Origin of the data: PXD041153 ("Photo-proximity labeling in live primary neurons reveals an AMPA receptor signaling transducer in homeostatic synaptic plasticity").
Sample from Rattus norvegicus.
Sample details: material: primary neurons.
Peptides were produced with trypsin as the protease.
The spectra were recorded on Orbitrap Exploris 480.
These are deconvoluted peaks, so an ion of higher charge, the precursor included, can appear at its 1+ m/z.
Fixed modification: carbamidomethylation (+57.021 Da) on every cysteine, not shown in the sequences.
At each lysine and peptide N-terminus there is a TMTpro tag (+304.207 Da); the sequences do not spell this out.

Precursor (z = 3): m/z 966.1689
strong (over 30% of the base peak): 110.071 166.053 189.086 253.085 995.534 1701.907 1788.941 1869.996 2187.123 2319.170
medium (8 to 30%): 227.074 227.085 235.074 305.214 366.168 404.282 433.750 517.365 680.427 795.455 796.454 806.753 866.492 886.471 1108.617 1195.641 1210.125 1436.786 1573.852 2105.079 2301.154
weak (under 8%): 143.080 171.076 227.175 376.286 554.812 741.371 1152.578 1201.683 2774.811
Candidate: VLYDAEISQIHQSVTDTNVILSM(+15.99) [99%]
Modified residues: oxidation on M23
Molecular formula: C120[13C]7H207N29[15N]2O43S
Precursor error: -0.4 ppm
Share of listed intensity explained: 82%
Bond coverage: 16 of 22
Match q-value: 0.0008
From protein: Keratin, type II cytoskeletal 2 epidermal (KRT2, P35908)
Residues: 315-337
Stretches of unproven order: Q9-I10, V14-N18, V19-I20
Ion assignments: 110.071 [imm(H)], 166.053 [y1], 189.086 [y2-64], 227.175 [IL internal], 235.074 [y2-18], 253.085 [y2], 305.214 [cleaved tag], 366.168 [y3], 376.286 [a1], 404.282 [b1], 517.365 [b2], 680.427 [b3], 795.455 [b4], 866.492 [b5], 995.534 [b6], 1108.617 [b7], 1195.641 [b8], 1436.786 [b10], 1573.852 [b11], 1701.907 [b12], 1788.941 [b13], 1869.996 [b14-18], 2187.123 [b17-18], 2301.154 [b18-18], 2319.170 [b18]